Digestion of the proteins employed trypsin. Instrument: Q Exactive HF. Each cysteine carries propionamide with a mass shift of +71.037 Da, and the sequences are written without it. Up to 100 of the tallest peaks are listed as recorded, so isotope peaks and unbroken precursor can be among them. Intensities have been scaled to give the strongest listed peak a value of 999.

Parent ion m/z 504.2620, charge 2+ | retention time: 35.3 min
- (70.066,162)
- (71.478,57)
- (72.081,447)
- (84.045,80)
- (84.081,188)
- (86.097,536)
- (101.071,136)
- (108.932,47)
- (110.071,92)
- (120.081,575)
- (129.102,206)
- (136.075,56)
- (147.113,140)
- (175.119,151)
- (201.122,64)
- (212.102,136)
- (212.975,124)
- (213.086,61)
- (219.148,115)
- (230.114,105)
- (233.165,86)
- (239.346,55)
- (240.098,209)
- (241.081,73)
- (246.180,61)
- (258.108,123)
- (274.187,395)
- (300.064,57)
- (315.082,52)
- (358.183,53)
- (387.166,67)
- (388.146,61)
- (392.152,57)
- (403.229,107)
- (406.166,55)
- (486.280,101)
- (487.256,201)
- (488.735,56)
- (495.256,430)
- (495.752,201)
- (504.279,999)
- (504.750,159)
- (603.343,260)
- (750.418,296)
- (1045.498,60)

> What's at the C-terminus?
Arginine, written R.

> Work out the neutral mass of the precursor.
M = (m/z − 1.00728) × 2 = 1006.509 Da.

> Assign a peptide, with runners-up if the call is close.
- QEFVTEVR, probability 0.98

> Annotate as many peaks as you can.
mz,ion
120.081,Imm-F
72.081,Imm-V
495.256,precursor-H2O++
274.187,y2+
750.418,y6+
603.343,y5+
240.098,b2-H2O+
487.256,y4-NH3+
495.752,precursor-H2O++ 13C
175.119,y1+
101.071,a1+
258.108,b2+
403.229,y3+
230.114,a2+
84.045,Imm-E-H2O
241.081,b2-NH3+
387.166,b3-H2O+
201.122,int(VT)
388.146,b3-NH3+

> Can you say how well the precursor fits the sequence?
Theoretical m/z 504.2615; mass error +1.1 ppm.

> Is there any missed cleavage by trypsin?
No site was missed.

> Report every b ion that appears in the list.
b2.